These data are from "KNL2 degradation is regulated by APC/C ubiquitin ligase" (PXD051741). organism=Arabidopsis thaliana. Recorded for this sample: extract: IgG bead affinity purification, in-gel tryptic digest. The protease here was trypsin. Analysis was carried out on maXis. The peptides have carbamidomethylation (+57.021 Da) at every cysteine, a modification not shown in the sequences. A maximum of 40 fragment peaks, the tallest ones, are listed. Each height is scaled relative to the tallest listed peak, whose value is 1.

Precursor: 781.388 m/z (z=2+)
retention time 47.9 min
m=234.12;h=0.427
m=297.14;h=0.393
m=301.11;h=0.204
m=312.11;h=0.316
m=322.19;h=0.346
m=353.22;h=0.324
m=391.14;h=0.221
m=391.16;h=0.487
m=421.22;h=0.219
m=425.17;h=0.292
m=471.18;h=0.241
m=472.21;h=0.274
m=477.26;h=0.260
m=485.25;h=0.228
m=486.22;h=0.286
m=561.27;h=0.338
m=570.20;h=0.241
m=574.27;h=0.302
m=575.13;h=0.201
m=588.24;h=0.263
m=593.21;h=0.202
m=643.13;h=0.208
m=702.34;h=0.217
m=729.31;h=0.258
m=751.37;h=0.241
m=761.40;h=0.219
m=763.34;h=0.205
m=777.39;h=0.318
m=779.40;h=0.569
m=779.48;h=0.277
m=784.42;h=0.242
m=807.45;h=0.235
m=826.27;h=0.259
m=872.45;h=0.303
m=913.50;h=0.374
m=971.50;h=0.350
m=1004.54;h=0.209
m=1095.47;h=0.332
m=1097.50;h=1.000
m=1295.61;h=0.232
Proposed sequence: NFELSVGIQHDFR
How sure: 98%
Next best: n/a
Bond coverage: 6 of 12
Order not fixed by the main ion series: N1-E3, L4-S5, G7-I8, H10-D11, F12-R13
Assigned peaks: 322.19 y2, 574.27 y4, 702.34 y5, 872.45 y7, 971.50 y8, 391.16 b3, 234.12 a2